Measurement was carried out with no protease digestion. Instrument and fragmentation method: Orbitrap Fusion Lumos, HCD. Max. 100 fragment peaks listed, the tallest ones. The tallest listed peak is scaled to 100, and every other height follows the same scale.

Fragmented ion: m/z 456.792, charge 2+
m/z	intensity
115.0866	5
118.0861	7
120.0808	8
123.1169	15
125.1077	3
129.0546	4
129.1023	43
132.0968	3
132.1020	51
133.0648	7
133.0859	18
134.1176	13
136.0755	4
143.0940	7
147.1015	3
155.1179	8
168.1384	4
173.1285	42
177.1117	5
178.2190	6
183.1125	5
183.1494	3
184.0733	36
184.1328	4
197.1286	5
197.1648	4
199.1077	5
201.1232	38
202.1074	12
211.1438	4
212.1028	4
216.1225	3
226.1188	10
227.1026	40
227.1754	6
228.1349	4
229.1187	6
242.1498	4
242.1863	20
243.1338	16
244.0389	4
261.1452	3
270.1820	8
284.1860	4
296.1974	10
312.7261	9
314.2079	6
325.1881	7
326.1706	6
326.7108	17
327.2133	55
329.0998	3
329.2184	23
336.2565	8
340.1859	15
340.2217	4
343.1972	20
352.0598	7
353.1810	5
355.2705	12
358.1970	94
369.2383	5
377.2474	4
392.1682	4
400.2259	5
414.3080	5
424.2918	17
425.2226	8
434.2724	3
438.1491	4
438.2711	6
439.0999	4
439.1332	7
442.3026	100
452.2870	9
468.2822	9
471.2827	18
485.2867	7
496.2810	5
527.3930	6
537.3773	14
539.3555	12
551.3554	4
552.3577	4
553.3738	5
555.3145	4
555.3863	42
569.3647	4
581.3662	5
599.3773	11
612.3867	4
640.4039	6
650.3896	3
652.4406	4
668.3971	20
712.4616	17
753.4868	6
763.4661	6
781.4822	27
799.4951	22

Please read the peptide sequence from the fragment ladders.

The precursor, m/z 456.792 with charge state 2+, has neutral mass 911.569 Da.

Start at 19.018 (water plus a proton) and follow the y series from the C-terminus:
y1 132.1020: +113.0842 = L/I
y2 261.1452: +129.0432 = E
y3 358.1970: +97.0518 = P
y4 471.2827: +113.0857 = L/I
y5 599.3773: +128.0946 = K
y6 712.4616: +113.0843 = L/I
y7 799.4951: +87.0335 = S
Taking the last y ion from MH+ leaves 113.08 = L/I

b fragments, read from the N-terminus, starting with one proton (1.007):
b2 201.1232: +200.1159 = possibly L/I + S, or T + V (order not shown)
b3 314.2079: +113.0847 = L/I
b4 442.3026: +128.0947 = K
b5 555.3863: +113.0837 = L/I
b6 652.4406: +97.0543 = P
b7 781.4822: +129.0416 = E
Remaining mass between the last b ion and MH+ - H2O: 113.08 = L/I

Match: LSLKIPEI, calculated mass 911.569 Da. These steps cannot tell L from I.

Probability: 99%
Ion assignments: y1 at 132.10; y2 at 261.15; y3 at 358.20; y4 at 471.28; y5 at 599.38; y6 at 712.46; y7 at 799.50; b2 at 201.12; b3 at 314.21; b4 at 442.30; b5 at 555.39; b6 at 652.44; b7 at 781.48; y2-18 at 243.13; y3-18 at 340.19; y5-18 at 581.37; b2-18 at 183.11; b3-18 at 296.20; b4-18 at 424.29; b5-18 at 537.38; b7-18 at 763.47; a2 at 173.13; a4 at 414.31; a5 at 527.39; a7 at 753.49; internal-IP-28 at 183.15; internal-PE-28 at 199.11; internal-IP at 211.14; internal-PE at 227.10; internal-LK at 242.19; internal-SLK at 329.22; internal-LKI at 355.27; internal-KIPE at 468.28